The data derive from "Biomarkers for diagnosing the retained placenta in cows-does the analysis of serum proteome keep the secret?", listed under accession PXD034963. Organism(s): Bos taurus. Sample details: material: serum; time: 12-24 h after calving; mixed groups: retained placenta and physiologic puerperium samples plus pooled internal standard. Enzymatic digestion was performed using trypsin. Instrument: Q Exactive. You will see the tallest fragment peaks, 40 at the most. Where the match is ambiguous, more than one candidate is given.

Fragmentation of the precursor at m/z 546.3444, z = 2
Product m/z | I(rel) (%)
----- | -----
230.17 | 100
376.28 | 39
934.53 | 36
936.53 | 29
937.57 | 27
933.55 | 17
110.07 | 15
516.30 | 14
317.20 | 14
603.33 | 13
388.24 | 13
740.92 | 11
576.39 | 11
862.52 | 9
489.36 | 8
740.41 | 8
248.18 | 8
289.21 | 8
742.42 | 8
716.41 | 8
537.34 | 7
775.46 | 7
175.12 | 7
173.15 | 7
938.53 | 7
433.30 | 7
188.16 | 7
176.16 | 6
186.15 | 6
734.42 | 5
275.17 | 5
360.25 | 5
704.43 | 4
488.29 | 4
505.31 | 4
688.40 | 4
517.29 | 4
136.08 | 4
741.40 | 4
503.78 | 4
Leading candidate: (tmt)-SAAGSLK(tmt)
Probability correct: 0.98
Mods: a TMT 6/10/11-plex tag on the N-terminus and a TMT 6/10/11-plex tag on K7
Formula: C42[13C]8H88N10[15N]2O14
Explained intensity: 48%
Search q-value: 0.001
Precursor neutral mass: 1090.674 Da
Fragment matches: y1 at 376.28 | y2 at 489.36 | y3 at 576.39 | b1 at 317.20 | b2 at 388.24 | b4 at 516.30 | b5 at 603.33 | b6 at 716.41 | a1 at 289.21 | a2 at 360.25 | p-H2O++ at 537.34 | intact tag at 230.17